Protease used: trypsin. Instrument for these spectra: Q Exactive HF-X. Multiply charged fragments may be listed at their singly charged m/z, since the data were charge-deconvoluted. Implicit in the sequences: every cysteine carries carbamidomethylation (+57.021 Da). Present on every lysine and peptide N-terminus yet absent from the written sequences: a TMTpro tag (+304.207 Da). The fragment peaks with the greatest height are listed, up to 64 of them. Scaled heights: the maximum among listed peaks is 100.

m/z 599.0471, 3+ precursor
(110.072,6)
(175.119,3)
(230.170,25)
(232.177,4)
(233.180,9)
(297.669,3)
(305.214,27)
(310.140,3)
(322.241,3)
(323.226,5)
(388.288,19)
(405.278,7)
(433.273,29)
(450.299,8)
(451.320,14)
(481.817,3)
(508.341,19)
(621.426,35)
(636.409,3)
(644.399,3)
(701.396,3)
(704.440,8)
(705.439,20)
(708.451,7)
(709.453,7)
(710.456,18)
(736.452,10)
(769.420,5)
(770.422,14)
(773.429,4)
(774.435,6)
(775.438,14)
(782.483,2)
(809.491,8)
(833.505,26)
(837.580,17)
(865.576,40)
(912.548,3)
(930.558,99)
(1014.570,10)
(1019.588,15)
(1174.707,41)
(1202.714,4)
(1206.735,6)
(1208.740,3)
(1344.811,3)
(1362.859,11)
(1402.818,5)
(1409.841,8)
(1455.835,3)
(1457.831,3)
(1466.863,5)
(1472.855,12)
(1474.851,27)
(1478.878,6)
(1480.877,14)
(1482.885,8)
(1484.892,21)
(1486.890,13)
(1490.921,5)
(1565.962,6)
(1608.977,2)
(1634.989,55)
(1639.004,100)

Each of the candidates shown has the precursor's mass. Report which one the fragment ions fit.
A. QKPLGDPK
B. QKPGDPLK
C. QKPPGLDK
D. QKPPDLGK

D
b and y ion matches: 8 for A, 8 for B, 9 for C and 13 for D.

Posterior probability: 99%
Fragment annotation: {"tag ion": 305.214, "PPD internal": 310.140, "a(1)": 405.278, "b(1)": 433.273, "y(1)": 451.320, "b(3)^2+": 481.817, "y(2)": 508.341, "y(3)": 621.426, "b(6)^2+": 644.399, "y(4)": 736.452, "y(5)": 833.505, "a(2)": 837.580, "b(2)": 865.576, "y(6)-H2O": 912.548, "y(6)": 930.558, "b(5)": 1174.707, "b(7)": 1344.811, "y(7)": 1362.859}